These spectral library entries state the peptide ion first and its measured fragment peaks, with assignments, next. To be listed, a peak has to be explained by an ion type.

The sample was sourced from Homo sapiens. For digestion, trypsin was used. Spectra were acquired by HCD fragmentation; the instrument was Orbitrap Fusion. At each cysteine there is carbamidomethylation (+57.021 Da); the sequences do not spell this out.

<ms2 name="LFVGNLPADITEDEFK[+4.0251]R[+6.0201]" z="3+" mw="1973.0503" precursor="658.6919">
<x>120.08 169.10 172.07 181.14 211.14 219.15 233.16 247.14 261.16 271.14 284.12 285.16 384.22 397.21 589.37 617.32 656.84 665.85 704.39 807.93 833.44 934.49 1047.58 1162.60 1233.64 1330.68</x>
<abundance>677 102 217 143 56 413 793 291 501 413 251 136 74 91 69 71 70 885 128 94 188 529 213 172 188 1000</abundance>
<assignment>"immonium F" "internal PA" "internal GN" "y(1)" "internal LP" "internal FV-CO" "a(2)" "internal FV" "b(2)" "internal VGN" "internal PAD" "internal GNL" "internal VGNL" "internal LPAD" "y(4)" "y(10)^2+" "y(11)-H2O^2+" "y(11)^2+" "y(5)" "y(14)^2+" "y(6)" "y(7)" "y(8)" "y(9)" "y(10)" "y(11)"</assignment>
</ms2>
Estimated confidence: 0.99

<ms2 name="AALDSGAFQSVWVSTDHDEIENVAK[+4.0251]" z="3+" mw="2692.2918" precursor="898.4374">
<x>120.08 143.08 159.09 198.09 201.13 216.10 222.18 229.12 256.17 276.14 300.15 321.25 331.13 363.17 371.19 564.34 681.33 806.47 823.91 824.40 873.43 916.96 917.46 971.98 972.48 980.99 1054.52 1058.56 1162.06 1219.57 1220.08 1274.63 1361.65 1460.72 1646.80</x>
<abundance>564 395 399 186 187 245 283 383 198 359 235 241 288 322 335 232 230 340 490 604 321 457 630 302 432 461 525 261 329 293 554 323 1000 406 329</abundance>
<assignment>"immonium F" "b(2)" "immonium W" "internal QS-H2O" "internal LD-CO" "internal QS" "y(2)" "internal LD" "b(3)" "internal FQ" "internal ALD" "y(3)" "internal DSGA" "internal FQS" "b(4)" "y(5)" "y(12)^2+" "y(7)" "y(14)^2+" "y(14)^2+ isotope" "y(15)^2+" "y(16)^2+" "y(16)^2+ isotope" "y(17)-H2O^2+" "y(17)-NH3^2+" "y(17)^2+" "y(18)^2+" "y(9)" "y(21)^2+" "y(22)^2+" "y(22)^2+ isotope" "y(11)" "y(12)" "y(13)" "y(14)"</assignment>
</ms2>
Estimated confidence: 0.99

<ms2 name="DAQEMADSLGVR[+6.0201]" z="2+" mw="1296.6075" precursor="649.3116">
<x>159.08 187.07 258.11 315.13 337.23 444.17 537.34 547.28 652.38 723.41 854.45 983.49</x>
<abundance>251 260 130 190 189 200 462 186 497 879 1000 942</abundance>
<assignment>"a(2)" "b(2)" "internal QE" "b(3)" "y(3)" "b(4)" "y(5)" "y(10)-H2O^2+" "y(6)" "y(7)" "y(8)" "y(9)"</assignment>
</ms2>
Estimated confidence: 0.99

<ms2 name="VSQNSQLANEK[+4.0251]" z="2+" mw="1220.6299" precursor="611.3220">
<x>133.13 151.14 187.11 216.10 262.17 280.18 297.16 330.14 394.23 465.26 509.27 509.77 578.35 706.41 793.43 889.47 890.45 907.48 1018.52 1104.57 1122.58</x>
<abundance>214 169 154 405 169 183 221 254 297 522 224 266 598 216 706 214 178 1000 182 179 285</abundance>
<assignment>"y(1)-H2O" "y(1)" "b(2)" "internal SQ" "y(2)-H2O" "y(2)" "b(3)-H2O" "internal SQN" "y(3)" "y(4)" "y(9)-H2O^2+" "y(9)-H2O^2+ isotope" "y(5)" "y(6)" "y(7)" "y(8)-H2O" "y(8)-NH3" "y(8)" "y(9)-NH3" "y(10)-H2O" "y(10)"</assignment>
</ms2>
Estimated confidence: 0.99